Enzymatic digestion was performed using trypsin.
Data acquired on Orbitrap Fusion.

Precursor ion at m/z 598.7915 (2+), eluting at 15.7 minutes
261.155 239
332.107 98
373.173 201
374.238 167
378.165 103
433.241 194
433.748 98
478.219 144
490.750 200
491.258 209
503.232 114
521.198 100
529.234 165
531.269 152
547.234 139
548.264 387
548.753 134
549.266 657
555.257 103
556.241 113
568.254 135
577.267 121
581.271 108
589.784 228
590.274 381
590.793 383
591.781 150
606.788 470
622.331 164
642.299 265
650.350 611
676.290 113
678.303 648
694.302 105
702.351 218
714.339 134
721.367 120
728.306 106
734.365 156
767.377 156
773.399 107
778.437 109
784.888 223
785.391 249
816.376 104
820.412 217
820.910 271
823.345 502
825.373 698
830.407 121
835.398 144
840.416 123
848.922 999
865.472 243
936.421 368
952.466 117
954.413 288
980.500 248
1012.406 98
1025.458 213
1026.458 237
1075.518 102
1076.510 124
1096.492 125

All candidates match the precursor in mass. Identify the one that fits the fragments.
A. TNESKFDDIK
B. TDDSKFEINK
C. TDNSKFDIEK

The answer is B.

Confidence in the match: confident
Fragment matches:
261.155	y2
374.238	y3
650.350	y5
778.437	y6
865.472	y7
433.241	y7^2
980.500	y8
490.750	y8^2
548.264	y9^2
332.107	b3
547.234	b5
694.302	b6
823.345	b7
936.421	b8
676.290	b6-H2O
589.784	precursor-H2O^2
590.274	precursor-NH3^2
Probably co-isolated: TAAEFEAESSR (2+), giving b4 373.173, y6 678.303, y7 825.373, y8 954.413, y10 1096.492